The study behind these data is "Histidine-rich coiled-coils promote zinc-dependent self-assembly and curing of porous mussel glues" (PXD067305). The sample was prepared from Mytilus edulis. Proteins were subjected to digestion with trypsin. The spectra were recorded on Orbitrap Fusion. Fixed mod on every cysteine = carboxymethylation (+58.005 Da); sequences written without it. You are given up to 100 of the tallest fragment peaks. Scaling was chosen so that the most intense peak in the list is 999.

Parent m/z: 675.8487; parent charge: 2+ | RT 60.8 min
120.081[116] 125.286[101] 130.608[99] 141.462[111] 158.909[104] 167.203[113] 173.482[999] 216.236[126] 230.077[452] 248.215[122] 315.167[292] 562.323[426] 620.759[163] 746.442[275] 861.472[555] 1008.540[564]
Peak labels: y5+ 562.323, y7+ 746.442, y8+ 861.472, y9+ 1008.540, b3+ 230.077, internal QSV 315.167, imm(F) 120.081
Putative peptide: GGDLFDAITQSVK (fairly confident)
Formula: C59H95N15O21 | Precursor error: +0.1 ppm | Backbone bonds with an ion: 5 of 12 | Stretches of unproven order: G1-D3, A7-I8, T9-K13